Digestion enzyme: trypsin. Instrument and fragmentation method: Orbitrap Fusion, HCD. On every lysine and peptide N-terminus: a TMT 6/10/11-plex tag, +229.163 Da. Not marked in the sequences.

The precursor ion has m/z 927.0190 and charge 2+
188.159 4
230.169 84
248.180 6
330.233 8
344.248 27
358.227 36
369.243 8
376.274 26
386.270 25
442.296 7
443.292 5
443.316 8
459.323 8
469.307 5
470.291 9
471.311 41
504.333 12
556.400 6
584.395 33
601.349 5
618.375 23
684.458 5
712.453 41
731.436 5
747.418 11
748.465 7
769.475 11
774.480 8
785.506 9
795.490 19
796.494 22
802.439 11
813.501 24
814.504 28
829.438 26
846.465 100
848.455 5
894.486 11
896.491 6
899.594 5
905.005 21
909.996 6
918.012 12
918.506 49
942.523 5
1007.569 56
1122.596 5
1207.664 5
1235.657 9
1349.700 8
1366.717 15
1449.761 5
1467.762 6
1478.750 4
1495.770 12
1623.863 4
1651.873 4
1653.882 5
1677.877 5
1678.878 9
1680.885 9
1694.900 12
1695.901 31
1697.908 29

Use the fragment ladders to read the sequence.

The neutral mass of the precursor (m/z 927.0190, 2+) is 1852.023 Da.

y ions read from the C-terminal end; the starting point is water plus a proton (19.018):
y1 376.274: +357.256 = K(+229.16)
y2 504.333: +128.059 = Q
y3 618.375: +114.042 = N
y4 747.418: +129.043 = E
y5 894.486: +147.068 = F
y6 1007.569: +113.083 = L/I
y7 1122.596: +115.027 = D
y9 1366.717: +244.121 = a gap that could be F + P, or L/I + M
y10 1467.762: +101.045 = T
Gap between the last y ion and the whole peptide (MH+): 385.27 = R with the terminal +229.16

b series from the N-terminal end, starting value H+ (1.007):
b1 386.270: +385.263 = R with the terminal +229.16
b? 731.436: +345.166 = a stretch of undetermined residues
b? 846.465: +115.029 = D
b? 1235.657: +389.192 = a stretch of undetermined residues
b? 1349.700: +114.043 = N
Taking water and the last b ion from MH+ leaves 485.32 = a gap that could be K(+229.16) + Q

Putting the steps together: RT(244.121 Da)DLFENQK. This is not a full sequence. L is written for L/I.

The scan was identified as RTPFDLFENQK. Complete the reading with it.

- PF: calculated 244.121, observed 244.121
Peptide mass: 1852.025 Da (calculated).

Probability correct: 99%
Marked peaks: 230.169 (tag ion), 376.274 (y1), 386.270 (b1), 459.323 (a2), 469.307 (b2-H2O), 470.291 (b2-NH3), 504.333 (y2), 601.349 (y3-NH3), 618.375 (y3), 731.436 (b4), 747.418 (y4), 829.438 (b5-NH3), 846.465 (b5), 894.486 (y5), 918.012 (prec-H2O^2), 918.506 (prec-NH3^2), 942.523 (b6-NH3), 1007.569 (y6), 1122.596 (y7), 1207.664 (a8), 1235.657 (b8), 1349.700 (b9), 1366.717 (y9), 1449.761 (y10-H2O), 1467.762 (y10)